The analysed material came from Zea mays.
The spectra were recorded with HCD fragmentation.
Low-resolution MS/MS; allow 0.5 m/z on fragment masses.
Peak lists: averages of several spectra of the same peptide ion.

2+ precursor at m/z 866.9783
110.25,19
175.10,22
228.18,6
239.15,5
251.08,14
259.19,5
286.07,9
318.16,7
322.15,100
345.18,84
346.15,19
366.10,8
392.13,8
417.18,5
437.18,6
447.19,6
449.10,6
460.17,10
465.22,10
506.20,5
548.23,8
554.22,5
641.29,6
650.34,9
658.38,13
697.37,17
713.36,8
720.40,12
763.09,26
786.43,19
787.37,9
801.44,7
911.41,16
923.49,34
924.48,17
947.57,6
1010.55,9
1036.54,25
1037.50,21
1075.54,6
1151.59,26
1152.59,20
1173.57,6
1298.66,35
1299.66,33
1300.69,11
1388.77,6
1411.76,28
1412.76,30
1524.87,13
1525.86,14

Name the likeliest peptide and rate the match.
1. AHLLFDLHQVVDGLR, confident

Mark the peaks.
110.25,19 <immonium H>
175.10,22 <y(1)>
228.18,6 <?>
239.15,5 <?>
251.08,14 <?>
259.19,5 <?>
286.07,9 <?>
318.16,7 <?>
322.15,100 <b(3)>
345.18,84 <y(3)>
346.15,19 <?>
366.10,8 <?>
392.13,8 <?>
417.18,5 <b(4)-H2O>
437.18,6 <?>
447.19,6 <?>
449.10,6 <?>
460.17,10 <y(4)>
465.22,10 <?>
506.20,5 <?>
548.23,8 <?>
554.22,5 <a(5)>
641.29,6 <?>
650.34,9 <y(11)^2+>
658.38,13 <y(6)>
697.37,17 <b(6)>
713.36,8 <?>
720.40,12 <?>
763.09,26 <y(13)^2+>
786.43,19 <y(7)>
787.37,9 <y(7) M+1>
801.44,7 <?>
911.41,16 <?>
923.49,34 <y(8)>
924.48,17 <y(8) M+1>
947.57,6 <b(8)>
1010.55,9 <?>
1036.54,25 <y(9)>
1037.50,21 <?>
1075.54,6 <b(9)>
1151.59,26 <y(10)>
1152.59,20 <y(10) M+1>
1173.57,6 <?>
1298.66,35 <y(11)>
1299.66,33 <y(11) M+1>
1300.69,11 <?>
1388.77,6 <b(12)>
1411.76,28 <y(12)>
1412.76,30 <y(12) M+1>
1524.87,13 <y(13)>
1525.86,14 <y(13) M+1>

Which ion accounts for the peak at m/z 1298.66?
It is y(11) at m/z 1298.66: the last 11 residues (FDLHQVVDGLR), charge 1+.

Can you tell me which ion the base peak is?
For m/z 322.15, the assignment is b(3): the first 3 residues (AHL), charge 1+.